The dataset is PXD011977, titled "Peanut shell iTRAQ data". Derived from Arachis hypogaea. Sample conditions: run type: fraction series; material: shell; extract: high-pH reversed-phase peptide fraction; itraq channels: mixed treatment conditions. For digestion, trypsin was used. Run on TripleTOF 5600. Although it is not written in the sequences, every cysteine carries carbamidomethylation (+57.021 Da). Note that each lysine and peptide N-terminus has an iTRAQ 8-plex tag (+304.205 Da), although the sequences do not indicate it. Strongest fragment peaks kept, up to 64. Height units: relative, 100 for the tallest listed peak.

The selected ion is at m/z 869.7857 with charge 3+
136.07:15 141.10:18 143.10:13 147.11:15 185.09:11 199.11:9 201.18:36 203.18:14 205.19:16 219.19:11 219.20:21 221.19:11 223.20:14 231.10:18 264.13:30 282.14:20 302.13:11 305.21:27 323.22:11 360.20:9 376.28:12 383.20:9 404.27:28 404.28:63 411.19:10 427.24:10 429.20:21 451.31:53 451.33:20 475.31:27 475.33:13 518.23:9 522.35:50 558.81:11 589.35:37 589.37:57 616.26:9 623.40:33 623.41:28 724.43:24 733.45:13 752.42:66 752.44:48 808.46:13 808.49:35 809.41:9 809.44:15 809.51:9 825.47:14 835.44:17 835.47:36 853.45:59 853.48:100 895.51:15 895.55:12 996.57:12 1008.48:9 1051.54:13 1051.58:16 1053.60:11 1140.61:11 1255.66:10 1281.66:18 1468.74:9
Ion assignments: y1 = 451.31, y2 = 522.35, y3 = 623.40, y5 = 808.49, y6 = 895.51, y7 = 996.57, y8 = 1053.60, y9 = 1140.61, y10 = 1255.66, b1 = 404.28, b2 = 475.31, b3 = 589.37, b4 = 752.42, b5 = 853.48, b7 = 1051.58, b9 = 1281.66, y4-18 = 733.45, b5-18 = 835.47, a1 = 376.28, a4 = 724.43, TP internal = 199.11, TE internal = 231.10, immonium Y = 136.07, intact tag = 305.21
Candidate: VANYTPTTEADSGTSGQTAK, 99%
Calculated monoisotopic mass: 2606.3285 Da; Error: +2.6 ppm; Matched intensity: 51%; Cleavages seen: 16 of 19; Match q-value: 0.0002; Residues whose order the peaks leave open: P6-T7, T8-E9, G16-Q17